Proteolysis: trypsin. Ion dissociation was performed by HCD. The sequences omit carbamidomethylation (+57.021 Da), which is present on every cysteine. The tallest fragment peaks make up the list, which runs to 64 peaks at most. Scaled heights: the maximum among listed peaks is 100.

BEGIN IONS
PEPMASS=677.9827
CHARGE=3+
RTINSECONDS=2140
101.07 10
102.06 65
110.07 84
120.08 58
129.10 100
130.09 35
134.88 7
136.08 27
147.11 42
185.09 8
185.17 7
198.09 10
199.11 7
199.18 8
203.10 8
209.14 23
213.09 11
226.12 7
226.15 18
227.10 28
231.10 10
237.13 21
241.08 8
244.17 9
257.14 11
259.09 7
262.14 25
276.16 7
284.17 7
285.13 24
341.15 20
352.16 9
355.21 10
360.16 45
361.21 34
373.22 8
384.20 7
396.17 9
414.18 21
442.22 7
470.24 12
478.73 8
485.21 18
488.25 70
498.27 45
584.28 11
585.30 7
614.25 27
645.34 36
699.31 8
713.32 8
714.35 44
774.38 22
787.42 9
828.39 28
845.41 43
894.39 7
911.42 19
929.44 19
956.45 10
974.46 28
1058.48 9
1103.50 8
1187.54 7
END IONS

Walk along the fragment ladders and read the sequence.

For precursor m/z 677.9827 and charge 3+: neutral mass 2030.926 Da.

y fragments, read from the C-terminus, starting with one water and one proton (19.018):
y1 147.11: +128.09 = K
y2 262.14: +115.03 = D
y3 361.21: +99.07 = V
y4 498.27: +137.06 = H
y5 645.34: +147.07 = F
y6 774.38: +129.04 = E
y7 845.41: +71.03 = A
y8 974.46: +129.05 = E
y9 1103.50: +129.04 = E
Step from the last y ion to MH+: 928.43 = a gap, not read here

The b-ion series, read from the N-terminus, with a start of 1.007 (one proton):
b2 226.15: +225.14 = tentatively K + P, order unknown
b3 373.22: +147.07 = F
b4 488.25: +115.03 = D
b5 585.30: +97.05 = P
b6 714.35: +129.05 = E
b7 828.39: +114.04 = N
b8 929.44: +101.05 = T
b9 1058.48: +129.04 = E

Together the steps give <225.14>FDPENTEEAEFHVDK, with each open stretch written as its mass.

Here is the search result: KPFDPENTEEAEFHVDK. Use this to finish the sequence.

225.14 = KP (calculated 225.148)
The peptide's calculated mass is 2030.922 Da.

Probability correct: 0.99
Annotated peaks:
- imm(E), 102.06
- imm(H), 110.07
- imm(F), 120.08
- y1-18, 129.10
- y1-17, 130.09
- y1, 147.11
- int(DP-28), 185.09
- int(PE-28), 199.11
- int(TE-28), 203.10
- int(HV-28), 209.14
- int(DP), 213.09
- b2, 226.15
- int(PE), 227.10
- int(TE), 231.10
- int(HV), 237.13
- int(EE-18), 241.08
- int(FH-28), 257.14
- int(EE), 259.09
- y2, 262.14
- int(FH), 285.13
- int(PEN), 341.15
- int(HVD), 352.16
- b3-18, 355.21
- int(PFD), 360.16
- y3, 361.21
- b3, 373.22
- int(FHV), 384.20
- int(EFH-18), 396.17
- int(EFH), 414.18
- b4-18, 470.24
- y8-18^2, 478.73
- int(AEFH), 485.21
- b4, 488.25
- y4, 498.27
- b5, 585.30
- y5, 645.34
- b6, 714.35
- y6, 774.38
- b7, 828.39
- y7, 845.41
- b8-18, 911.42
- b8, 929.44
- y8-18, 956.45
- y8, 974.46
- b9, 1058.48
- y9, 1103.50